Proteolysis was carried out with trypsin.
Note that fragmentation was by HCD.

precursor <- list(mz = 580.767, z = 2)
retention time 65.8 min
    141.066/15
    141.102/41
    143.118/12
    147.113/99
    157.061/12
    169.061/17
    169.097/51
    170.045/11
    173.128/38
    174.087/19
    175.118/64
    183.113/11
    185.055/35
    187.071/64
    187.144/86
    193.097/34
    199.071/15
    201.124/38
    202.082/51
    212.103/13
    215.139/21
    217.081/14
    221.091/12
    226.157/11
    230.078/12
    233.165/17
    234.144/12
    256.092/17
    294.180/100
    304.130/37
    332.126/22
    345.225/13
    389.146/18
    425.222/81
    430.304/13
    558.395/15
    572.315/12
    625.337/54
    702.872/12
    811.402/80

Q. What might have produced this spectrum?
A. EGYGESIMFK
Conf.: very strong, 99%

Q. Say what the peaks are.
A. y1 147.113, b2-H2O 169.061, internal SI-CO 173.128, internal SI-H2O 183.113, b2 187.071, internal GY-CO 193.097, internal ES-H2O 199.071, internal SI 201.124, internal ES 217.081, internal GY 221.091, y2 294.180, b3-H2O 332.126, b4-H2O 389.146, y3 425.222, y5 625.337, y7 811.402